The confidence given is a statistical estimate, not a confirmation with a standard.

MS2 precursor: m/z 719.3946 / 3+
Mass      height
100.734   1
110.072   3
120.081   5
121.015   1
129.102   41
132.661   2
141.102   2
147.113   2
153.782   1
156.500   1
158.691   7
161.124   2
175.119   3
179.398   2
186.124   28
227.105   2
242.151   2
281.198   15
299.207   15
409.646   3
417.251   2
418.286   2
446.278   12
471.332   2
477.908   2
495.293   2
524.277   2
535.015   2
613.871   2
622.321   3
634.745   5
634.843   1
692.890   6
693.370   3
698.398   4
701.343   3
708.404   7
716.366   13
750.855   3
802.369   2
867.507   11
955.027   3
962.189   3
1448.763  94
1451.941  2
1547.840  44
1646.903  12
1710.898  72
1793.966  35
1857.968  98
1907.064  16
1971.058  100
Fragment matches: imm(F) 120.08; b3-H2O++ 141.10; y1+ 175.12; b2+ 186.12; b3-H2O+ 281.20; b3+ 299.21; b4+ 446.28; b6+ 708.40; y12-NH3++ 716.37; y12+ 1448.76; y13+ 1547.84; y14-CH4SO+ 1646.90; b14+ 1710.90; y15-CH4SO+ 1793.97; y15+ 1857.97; y16-CH4SO+ 1907.06; y16+ 1971.06
Leading candidate: GKLFYVPQRPYM[Oxidation]TLGTLR
Conf.: 90%
PTMs: oxidation on M12
Intensity explained: 81%
Backbone bonds with an ion: 7 of 17
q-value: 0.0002
From protein: ATP-binding cassette sub-family D member 3 (ABCD3, P28288)
Residues the ladder does not order: G1-K2, P7-L14, G15-L17

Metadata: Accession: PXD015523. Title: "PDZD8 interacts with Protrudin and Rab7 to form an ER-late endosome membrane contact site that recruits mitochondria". Origin (species): Homo sapiens. Proteins were cut into peptides with trypsin. Tandem mass spectra were obtained on Q Exactive Plus. Fragment m/z values are singly charged equivalents where a charge could be assigned, and as recorded otherwise.